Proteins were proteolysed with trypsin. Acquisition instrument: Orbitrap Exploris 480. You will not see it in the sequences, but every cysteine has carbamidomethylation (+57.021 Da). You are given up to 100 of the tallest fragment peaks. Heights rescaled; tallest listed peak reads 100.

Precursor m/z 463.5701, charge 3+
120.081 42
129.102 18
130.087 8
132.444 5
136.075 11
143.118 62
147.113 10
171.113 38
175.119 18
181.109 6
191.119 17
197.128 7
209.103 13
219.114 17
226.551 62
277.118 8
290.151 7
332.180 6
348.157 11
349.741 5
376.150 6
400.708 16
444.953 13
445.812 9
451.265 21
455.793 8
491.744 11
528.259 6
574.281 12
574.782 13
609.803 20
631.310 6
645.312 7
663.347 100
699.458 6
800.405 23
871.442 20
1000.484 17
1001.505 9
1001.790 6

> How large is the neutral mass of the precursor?
Neutral mass = 3 × (m/z − 1.00728) = 1387.688 Da.

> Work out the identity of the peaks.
[(120.08, "Imm-F"), (136.08, "Imm-Y"), (143.12, "a(2)"), (171.11, "b(2)"), (175.12, "y(1)"), (181.11, "AH-CO internal"), (191.12, "AF-CO internal"), (209.10, "AH internal"), (219.11, "AF internal"), (277.12, "FE internal"), (290.15, "AAF internal"), (332.18, "y(5)²⁺"), (348.16, "AFE internal"), (376.15, "PDY internal"), (400.71, "y(6)²⁺"), (451.27, "y(3)"), (491.74, "y(8)-H2O²⁺"), (574.28, "y(9)²⁺"), (574.78, "y(9)²⁺ iso1"), (609.80, "y(10)²⁺"), (645.31, "y(11)²⁺"), (663.35, "y(5)"), (800.41, "y(6)"), (871.44, "y(7)"), (1000.48, "y(8)")]

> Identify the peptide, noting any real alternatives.
VAAFEAHPDYIR
Est. probability: 0.99
Alternative assignments: none

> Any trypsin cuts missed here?
The peptide contains none.

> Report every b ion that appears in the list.
b2.

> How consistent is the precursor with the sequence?
With a calculated m/z of 463.5701, the error comes to 0.0 ppm.